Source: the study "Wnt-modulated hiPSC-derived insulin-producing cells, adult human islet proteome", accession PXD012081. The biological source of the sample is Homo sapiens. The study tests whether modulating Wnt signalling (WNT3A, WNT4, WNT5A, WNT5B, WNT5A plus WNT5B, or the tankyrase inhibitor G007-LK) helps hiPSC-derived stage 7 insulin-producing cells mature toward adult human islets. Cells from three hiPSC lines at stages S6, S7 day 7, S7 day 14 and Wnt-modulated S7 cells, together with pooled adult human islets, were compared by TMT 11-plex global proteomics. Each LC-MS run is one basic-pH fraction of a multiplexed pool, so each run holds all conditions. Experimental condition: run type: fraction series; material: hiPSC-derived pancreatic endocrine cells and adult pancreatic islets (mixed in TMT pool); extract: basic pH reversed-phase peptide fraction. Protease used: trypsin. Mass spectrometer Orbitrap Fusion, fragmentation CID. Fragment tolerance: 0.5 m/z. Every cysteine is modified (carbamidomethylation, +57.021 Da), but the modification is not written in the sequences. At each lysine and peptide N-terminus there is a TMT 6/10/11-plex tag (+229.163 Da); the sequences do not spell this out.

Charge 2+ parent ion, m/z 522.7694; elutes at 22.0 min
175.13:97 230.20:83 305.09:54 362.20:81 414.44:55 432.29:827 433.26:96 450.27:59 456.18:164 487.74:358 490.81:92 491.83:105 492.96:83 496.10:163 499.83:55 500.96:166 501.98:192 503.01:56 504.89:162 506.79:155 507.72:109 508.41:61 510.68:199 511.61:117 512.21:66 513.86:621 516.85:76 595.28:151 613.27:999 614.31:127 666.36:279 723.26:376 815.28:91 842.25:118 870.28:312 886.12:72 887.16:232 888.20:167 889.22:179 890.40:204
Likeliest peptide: SDYAGFR (0.99)
Molecular formula: C44[13C]4H70N11[15N]O14
Calculated monoisotopic mass: 1043.5239 Da
Explained intensity: 53%
Bonds covered: 5 of 6
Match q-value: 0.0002
Taxon: Homo sapiens
Precursor neutral mass: 1043.524 Da
Stretches of unproven order: S1-D2
Explained peaks: 175.13 y1, 450.27 y4, 613.27 y5, 432.29 b2, 595.28 b3, 666.36 b4, 723.26 b5, 870.28 b6, 305.09 y2-NH3, 362.20 y3-NH3, 513.86 parent-H2O^2+, 433.26 b2 isotope, 614.31 y5 isotope